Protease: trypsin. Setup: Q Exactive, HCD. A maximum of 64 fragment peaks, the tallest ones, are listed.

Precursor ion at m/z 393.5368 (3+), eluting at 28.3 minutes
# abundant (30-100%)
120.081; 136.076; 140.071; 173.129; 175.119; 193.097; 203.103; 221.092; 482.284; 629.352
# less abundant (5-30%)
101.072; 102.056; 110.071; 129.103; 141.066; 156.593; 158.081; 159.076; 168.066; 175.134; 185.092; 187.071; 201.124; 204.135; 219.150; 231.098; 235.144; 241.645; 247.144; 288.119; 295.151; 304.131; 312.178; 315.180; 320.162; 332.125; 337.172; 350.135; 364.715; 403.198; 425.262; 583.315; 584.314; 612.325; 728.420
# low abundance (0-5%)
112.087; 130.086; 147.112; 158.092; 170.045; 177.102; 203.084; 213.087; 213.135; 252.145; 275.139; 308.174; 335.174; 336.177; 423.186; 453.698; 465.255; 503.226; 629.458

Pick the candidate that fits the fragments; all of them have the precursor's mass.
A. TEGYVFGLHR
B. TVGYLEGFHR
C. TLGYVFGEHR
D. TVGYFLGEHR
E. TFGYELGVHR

A fits best. b and y ions matched: 13 for A, 4 for B, 3 for C, 4 for D and 3 for E.

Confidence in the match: 0.99
Ions assigned: 102.056 is imm. E; 110.071 is imm. H; 112.087 is imm. R-NH3; 120.081 is imm. F; 136.076 is imm. Y; 156.593 is y2++; 158.092 is y1-NH3; 159.076 is int. EG-CO; 175.119 is y1; 187.071 is int. EG; 193.097 is int. GY-CO; 203.103 is a2; 213.087 is b2-H2O; 213.135 is y3++; 219.150 is int. VF-CO; 221.092 is int. GY; 231.098 is b2; 241.645 is y4++; 247.144 is int. VF; 288.119 is b3; 295.151 is y2-NH3; 308.174 is int. GLH; 312.178 is y2; 315.180 is y5++; 320.162 is int. GYV; 332.125 is int. EGY-H2O; 350.135 is int. EGY; 364.715 is y6++; 425.262 is y3; 465.255 is y4-NH3; 482.284 is y4; 612.325 is y5-NH3; 629.352 is y5; 728.420 is y6